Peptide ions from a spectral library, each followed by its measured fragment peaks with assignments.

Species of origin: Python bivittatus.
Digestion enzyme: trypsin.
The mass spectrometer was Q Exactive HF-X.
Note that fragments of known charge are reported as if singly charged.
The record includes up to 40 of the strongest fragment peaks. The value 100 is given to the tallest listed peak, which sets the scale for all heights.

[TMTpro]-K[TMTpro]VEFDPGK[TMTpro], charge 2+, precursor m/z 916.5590
209.503;3 230.170;9 232.177;2 233.180;6 279.162;2 305.214;8[intact tag] 388.289;3 451.320;9[y1] 452.283;2 508.341;2[y2]
551.351;2 605.394;70[y3] 703.406;2 709.520;2[a1] 720.421;4[y4] 737.516;14[b1] 816.490;2 836.585;7[b2] 867.490;3[y5] 965.626;4[b3]
966.629;5[b3 isotope] 997.533;2 1067.588;11 1072.603;12 1096.600;5 1112.697;5[b4] 1227.722;81[b5] 1381.799;2[b7] 1496.802;3 1528.905;2
1600.940;3 1603.950;3 1654.958;3 1658.973;2 1671.977;32 1674.986;7 1676.992;36 1769.016;2 1815.103;3 1833.110;100
Probability: 0.99

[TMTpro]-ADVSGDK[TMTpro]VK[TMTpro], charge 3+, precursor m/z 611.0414
230.170;17 233.180;9 288.203;7 305.214;9[intact tag] 376.251;7[b1] 451.320;19[y1] 491.278;21[b2] 550.389;7[y2] 590.347;7[b3] 822.556;8
825.565;6 827.572;7 849.427;17[b6] 982.689;13[y3] 1060.537;18 1066.557;26 1085.646;7 1180.702;5 1184.714;9 1224.675;13
1241.769;9[y6] 1281.730;6[b7] 1340.838;9[y7] 1380.792;6[b8] 1445.823;11 1491.813;9 1502.847;9 1508.837;10 1509.837;36 1516.859;17
1518.866;10 1520.872;40 1526.904;5 1601.948;7 1651.952;6 1656.968;11 1669.972;52 1674.987;100 1831.111;61[p] 1832.009;34
Probability: 0.99

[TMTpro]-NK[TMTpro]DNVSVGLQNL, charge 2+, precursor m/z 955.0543
230.170;13 233.180;6 243.109;6[internal QN] 246.145;5[y2] 294.145;7 299.171;6[internal GLQ] 305.214;6[intact tag] 356.192;14[y3-H2O] 357.177;8[y3-NH3] 374.203;6[y3]
419.257;6[b1] 889.505;11[b11(2+)] 966.586;37[b3] 1018.559;5 1022.572;7 1080.628;33[b4] 1151.702;24[a5] 1179.697;47[b5] 1205.663;6 1208.672;7
1238.734;7[a6] 1248.718;24[b6-H2O] 1266.728;68[b6] 1337.803;18[a7] 1347.785;29[b7-H2O] 1365.797;49[b7] 1422.819;100[b8] 1507.908;20[a9] 1535.903;52[b9] 1552.930;14
1621.869;10 1635.967;5[a10] 1663.961;33[b10] 1734.955;8 1747.964;10 1751.977;16 1761.966;7 1778.990;37 1891.074;14 1909.103;23[p]
Probability: 0.99

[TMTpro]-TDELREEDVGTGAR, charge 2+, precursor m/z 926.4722
175.119;4[y1] 521.289;3[b2] 560.315;16[y6] 650.331;2[b3] 675.342;2[y7] 804.385;1[y8] 895.453;1 904.458;3 917.466;6[p-H2O(2+)] 933.427;1[y9]
1177.601;1[b7] 1202.611;3[y11] 1292.629;12[b8] 1313.643;1[y12-H2O] 1331.654;7[y12] 1635.778;2 1649.829;1[a13] 1673.774;2 1677.818;2[b13] 1679.792;2
1694.834;1 1695.834;2 1753.866;1 1772.885;1 1791.902;7 1808.910;3 1817.885;2 1834.912;16 1851.934;100[p]
Probability: 0.99

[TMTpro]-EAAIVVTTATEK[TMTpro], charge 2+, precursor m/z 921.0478
230.170;12 232.177;2 233.180;5 305.214;8[intact tag] 323.225;2 388.288;3 406.262;3[a1] 434.257;18[b1] 451.320;21[y1] 505.294;14[b2]
548.337;4[a3] 576.332;30[b3] 580.363;8[y2] 661.421;4[a4] 681.411;14[y3] 689.416;35[b4] 752.448;10[y4] 788.484;34[b5] 853.495;10[y5] 887.553;21[b6]
954.543;21[y6] 970.590;3[b7-H2O] 988.601;7[b7] 1053.613;19[y7] 1071.636;5[b8-H2O] 1142.674;5[b9-H2O] 1152.680;16[y8] 1210.674;4 1261.731;3[b10] 1265.765;5[y9]
1336.802;4[y10] 1372.765;2[b11-H2O] 1390.773;2[b11] 1407.840;4[y11] 1611.923;3 1666.953;5 1679.953;18 1684.968;38 1823.078;6 1841.088;100[p]
Probability: 0.99

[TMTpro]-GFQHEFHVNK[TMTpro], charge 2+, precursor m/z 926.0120
230.170;11 233.180;6 305.214;8[intact tag] 362.236;5[b1] 388.287;5 451.320;14[y1] 509.304;8[b2] 565.363;25[y2] 609.367;4[a3] 637.362;15[b3]
664.431;16[y3] 746.427;6[a4] 774.421;12[b4] 801.490;19[y4] 875.469;6[a5] 903.463;27[b5] 917.008;3[p-H2O(2+)] 948.557;17[y5] 1022.537;6[a6] 1050.532;22[b6]
1077.600;7[y6] 1130.538;4 1159.596;12[a7] 1187.591;28[b7] 1214.660;12[y7] 1244.576;4 1258.666;5[a8] 1286.660;13[b8] 1400.699;14[b9] 1418.712;5
1540.775;3 1546.811;3 1618.844;4 1621.852;6 1672.855;8 1677.873;16 1689.879;39 1694.893;84 1833.994;9 1851.013;100[p]
Probability: 0.99